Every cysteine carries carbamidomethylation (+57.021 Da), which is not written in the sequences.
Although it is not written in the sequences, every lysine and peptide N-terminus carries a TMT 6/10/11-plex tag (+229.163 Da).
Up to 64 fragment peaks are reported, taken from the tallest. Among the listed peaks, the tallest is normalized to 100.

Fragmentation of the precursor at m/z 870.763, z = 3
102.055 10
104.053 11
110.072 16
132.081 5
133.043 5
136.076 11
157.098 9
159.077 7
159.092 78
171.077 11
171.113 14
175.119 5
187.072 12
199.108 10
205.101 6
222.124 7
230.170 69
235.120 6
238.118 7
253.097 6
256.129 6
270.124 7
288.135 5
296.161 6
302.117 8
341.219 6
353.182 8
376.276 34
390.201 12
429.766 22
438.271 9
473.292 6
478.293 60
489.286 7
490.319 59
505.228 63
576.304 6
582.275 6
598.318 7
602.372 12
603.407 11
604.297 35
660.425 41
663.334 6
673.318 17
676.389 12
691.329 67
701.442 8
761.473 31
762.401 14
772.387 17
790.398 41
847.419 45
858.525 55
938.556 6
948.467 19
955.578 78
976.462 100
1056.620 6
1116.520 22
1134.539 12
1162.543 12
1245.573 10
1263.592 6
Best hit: CDVSVGEWTMCTPPTGINK
Conf.: near certain, 99%
Mods: only the fixed ones
Elemental formula: C106[13C]8H182N26[15N]2O35S3
Calculated mass: 2609.2694 Da
Matched intensity: 87%
Cleavages seen: 17 of 18
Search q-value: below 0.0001
Precursor neutral mass: 2609.267 Da
Order not fixed by the main ion series: M10-C11
Identified fragments: {"Imm-E": 102.055, "Imm-M": 104.053, "Imm-C(cam)": 133.043, "internal-VG": 157.098, "internal-TG": 159.077, "Imm-W": 159.092, "internal-GI": 171.113, "internal-GE": 187.072, "internal-TP": 199.108, "whole tag": 230.170, "internal-PTG-18": 238.118, "internal-PTG": 256.129, "internal-WT-18": 270.124, "internal-WT": 288.135, "internal-TPP": 296.161, "internal-PPTG": 353.182, "y1": 376.276, "b1": 390.201, "y6^2": 429.766, "y2-17": 473.292, "y7^2": 478.293, "y2": 490.319, "b2": 505.228, "a3": 576.304, "y3": 603.407, "b3": 604.297, "y4": 660.425, "a4": 663.334, "b4-18": 673.318, "b4": 691.329, "y5": 761.473, "a5": 762.401, "b5-18": 772.387, "b5": 790.398, "b6": 847.419, "y6": 858.525, "y7-17": 938.556, "a7": 948.467, "y7": 955.578, "b7": 976.462, "y8": 1056.620, "a8": 1134.539, "b8": 1162.543, "b9-18": 1245.573, "b9": 1263.592}

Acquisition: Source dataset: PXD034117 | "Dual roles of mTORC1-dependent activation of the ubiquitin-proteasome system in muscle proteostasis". Sampled organism(s): Mus musculus. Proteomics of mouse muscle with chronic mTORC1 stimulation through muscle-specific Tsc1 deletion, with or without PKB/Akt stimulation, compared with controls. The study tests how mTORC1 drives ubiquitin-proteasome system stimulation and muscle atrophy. Recorded for this sample: material: skeletal muscle. Protein cleavage by trypsin. Spectrometer: Q Exactive HF.